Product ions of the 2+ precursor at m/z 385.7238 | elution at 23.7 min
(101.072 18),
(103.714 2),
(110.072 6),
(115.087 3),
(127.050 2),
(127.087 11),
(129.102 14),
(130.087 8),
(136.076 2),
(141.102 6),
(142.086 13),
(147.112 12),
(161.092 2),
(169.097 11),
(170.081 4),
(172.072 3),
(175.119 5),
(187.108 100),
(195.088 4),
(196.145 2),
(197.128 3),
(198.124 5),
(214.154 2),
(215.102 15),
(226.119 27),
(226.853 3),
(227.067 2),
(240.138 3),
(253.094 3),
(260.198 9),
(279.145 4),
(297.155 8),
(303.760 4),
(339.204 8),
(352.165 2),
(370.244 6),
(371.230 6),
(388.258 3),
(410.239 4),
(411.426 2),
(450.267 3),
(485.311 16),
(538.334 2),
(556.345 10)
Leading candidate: DVAPQIK
Confidence: 98%
Runners-up: none in contention
Monoisotopic mass: 769.4334 Da
Intensity explained: 75%
Cleavages seen: 5 of 6
Organism: Drosophila melanogaster
Observed mass: 769.433 Da
Residues whose order the peaks leave open: D1-V2
Annotated peaks:
(101.072 18) (Imm-Q),
(103.714 2) (?),
(110.072 6) (?),
(115.087 3) (?),
(127.050 2) (?),
(127.087 11) (?),
(129.102 14) (y1-H2O+),
(130.087 8) (y1-NH3+),
(136.076 2) (?),
(141.102 6) (internal AP-CO),
(142.086 13) (?),
(147.112 12) (y1+),
(161.092 2) (?),
(169.097 11) (internal AP),
(170.081 4) (?),
(172.072 3) (?),
(175.119 5) (?),
(187.108 100) (a2+),
(195.088 4) (?),
(196.145 2) (?),
(197.128 3) (?),
(198.124 5) (internal PQ-CO),
(214.154 2) (?),
(215.102 15) (b2+),
(226.119 27) (internal PQ),
(226.853 3) (?),
(227.067 2) (?),
(240.138 3) (?),
(253.094 3) (?),
(260.198 9) (y2+),
(279.145 4) (?),
(297.155 8) (internal APQ),
(303.760 4) (?),
(339.204 8) (internal PQI),
(352.165 2) (?),
(370.244 6) (y3-H2O+),
(371.230 6) (y3-NH3+),
(388.258 3) (y3+),
(410.239 4) (internal APQI),
(411.426 2) (?),
(450.267 3) (?),
(485.311 16) (y4+),
(538.334 2) (?),
(556.345 10) (y5+)

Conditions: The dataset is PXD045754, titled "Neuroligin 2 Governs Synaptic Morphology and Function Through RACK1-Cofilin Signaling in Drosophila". Species of origin: Drosophila melanogaster. Recorded for this sample: extract: affinity pull-down. Enzymatic digestion was performed using trypsin. Run on Q Exactive, fragmented with HCD.